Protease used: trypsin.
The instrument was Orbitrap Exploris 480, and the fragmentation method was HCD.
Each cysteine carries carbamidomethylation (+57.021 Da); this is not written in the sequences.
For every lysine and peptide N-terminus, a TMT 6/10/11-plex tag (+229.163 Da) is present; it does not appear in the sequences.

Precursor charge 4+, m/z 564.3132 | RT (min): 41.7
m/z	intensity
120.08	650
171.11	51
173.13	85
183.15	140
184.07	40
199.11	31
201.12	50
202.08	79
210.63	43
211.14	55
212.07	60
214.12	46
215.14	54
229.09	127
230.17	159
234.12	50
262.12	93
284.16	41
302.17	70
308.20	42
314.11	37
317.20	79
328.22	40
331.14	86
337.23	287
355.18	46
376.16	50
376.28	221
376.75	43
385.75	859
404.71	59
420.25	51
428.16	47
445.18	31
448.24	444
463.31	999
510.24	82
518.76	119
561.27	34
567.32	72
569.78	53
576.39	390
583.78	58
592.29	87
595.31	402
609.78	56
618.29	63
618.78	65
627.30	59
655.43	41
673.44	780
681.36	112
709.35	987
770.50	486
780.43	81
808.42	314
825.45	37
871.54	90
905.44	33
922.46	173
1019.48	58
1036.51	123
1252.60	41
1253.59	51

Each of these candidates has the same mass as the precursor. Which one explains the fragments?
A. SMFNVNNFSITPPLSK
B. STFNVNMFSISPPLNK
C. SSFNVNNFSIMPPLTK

The answer is A. In terms of matched b and y ions, the counts are 15 for A, 2 for B and 2 for C.

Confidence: almost certain
Labelled peaks:
120.08: immonium F
171.11: internal-TP-CO
173.13: internal-SI-CO
183.15: internal-PL-CO
199.11: internal-TP
201.12: internal-SI
211.14: internal-PL
214.12: internal-NV
215.14: internal-IT
229.09: internal-NN
230.17: whole tag
234.12: internal-FN-CO
262.12: internal-FN
284.16: internal-SIT-H2O
302.17: internal-SIT
308.20: internal-PPL
317.20: b1
328.22: y4-H2O 2+
337.23: y4 2+
376.16: internal-NNF
376.28: y1
376.75: y5-H2O 2+
385.75: y5 2+
420.25: a2
448.24: b2
463.31: y2
567.32: a3
576.39: y3
595.31: b3
655.43: y4-H2O
673.44: y4
681.36: a4
709.35: b4
770.50: y5
780.43: a5
808.42: b5
871.54: y6
905.44: b6-NH3
922.46: b6
1019.48: b7-NH3
1036.51: b7
1252.60: b9-H2O
1253.59: b9-NH3